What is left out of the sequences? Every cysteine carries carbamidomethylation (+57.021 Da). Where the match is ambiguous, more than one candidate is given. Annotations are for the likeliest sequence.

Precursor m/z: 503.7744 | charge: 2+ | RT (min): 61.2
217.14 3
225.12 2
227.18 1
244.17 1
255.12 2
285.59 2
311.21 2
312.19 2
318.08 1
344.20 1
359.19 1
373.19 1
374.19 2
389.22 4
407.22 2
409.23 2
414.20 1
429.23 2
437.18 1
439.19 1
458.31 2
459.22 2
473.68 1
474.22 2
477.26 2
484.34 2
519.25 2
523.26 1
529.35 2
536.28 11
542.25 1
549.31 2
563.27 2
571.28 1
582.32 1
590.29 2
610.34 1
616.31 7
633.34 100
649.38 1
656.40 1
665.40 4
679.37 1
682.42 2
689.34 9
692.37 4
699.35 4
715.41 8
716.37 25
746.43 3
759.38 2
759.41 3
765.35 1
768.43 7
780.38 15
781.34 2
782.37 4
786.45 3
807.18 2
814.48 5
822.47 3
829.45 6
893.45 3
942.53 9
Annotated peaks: 389.22: y3+; 536.28: y4+; 633.34: y5+; 780.38: y6+; 893.45: y7+; 227.18: b2+; 519.25: y4-NH3+; 616.31: y5-NH3+; 716.37: y6-CH4SO+; 829.45: y7-CH4SO+; 768.43: b7-CH4SO+; 344.20: int. PFV; 459.22: int. PFVD
Assignment: ILM[+15.9949]PFVDR (confident)
Modifications: oxidation on M3; Molecular formula: C46H75N11O12S; Precursor error: +2.5 ppm; Share of listed intensity explained: 60%; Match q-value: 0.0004; Organism: Schizosaccharomyces pombe; Precursor neutral mass: 1005.534 Da; Residues the ladder does not order: V6-R8

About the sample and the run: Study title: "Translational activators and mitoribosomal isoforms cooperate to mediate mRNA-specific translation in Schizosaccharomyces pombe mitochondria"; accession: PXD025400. Species of origin: Schizosaccharomyces pombe 927. Peptides were produced with trypsin as the protease. The mass spectrometer was timsTOF Pro.